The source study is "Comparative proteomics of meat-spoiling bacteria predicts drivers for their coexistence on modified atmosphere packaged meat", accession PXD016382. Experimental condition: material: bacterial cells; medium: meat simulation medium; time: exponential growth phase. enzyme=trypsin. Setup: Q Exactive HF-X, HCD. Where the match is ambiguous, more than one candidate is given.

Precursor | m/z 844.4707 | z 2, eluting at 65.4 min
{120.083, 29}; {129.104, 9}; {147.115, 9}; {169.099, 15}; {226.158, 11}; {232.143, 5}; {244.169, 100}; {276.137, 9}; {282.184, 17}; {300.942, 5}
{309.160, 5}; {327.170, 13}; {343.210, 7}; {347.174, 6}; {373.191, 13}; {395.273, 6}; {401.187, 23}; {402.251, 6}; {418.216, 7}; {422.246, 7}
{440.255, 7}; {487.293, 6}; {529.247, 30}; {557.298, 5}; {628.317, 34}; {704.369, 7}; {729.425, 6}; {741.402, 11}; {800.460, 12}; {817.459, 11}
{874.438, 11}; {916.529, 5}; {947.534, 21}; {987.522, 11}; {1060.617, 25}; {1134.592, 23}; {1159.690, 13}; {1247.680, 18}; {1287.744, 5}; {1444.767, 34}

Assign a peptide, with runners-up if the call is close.
(pyro)-QAAFQVLFALEKDPK (99%)

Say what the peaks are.
mz,ion
244.169,y2
1444.767,b13
628.317,b6
529.247,b5
120.083,F immonium
1060.617,y9
401.187,b4
947.534,y8
373.191,a4
1159.690,y10
800.460,y7
226.158,y2-H2O
741.402,b7
147.115,y1
129.104,y1-H2O
276.137,int(FQ)
418.216,int(AAFQ)
347.174,int(AFQ)
487.293,y4
729.425,y6
1287.744,y11
Probable second peptide in the scan: SAPAIIFIDEIDAVGR, charge 2, m/z 843.97; its peaks: y2 232.143, b4 327.170, y4 402.251, b5 440.255, y8 874.438, y9 987.522, y10 1134.592, y11 1247.680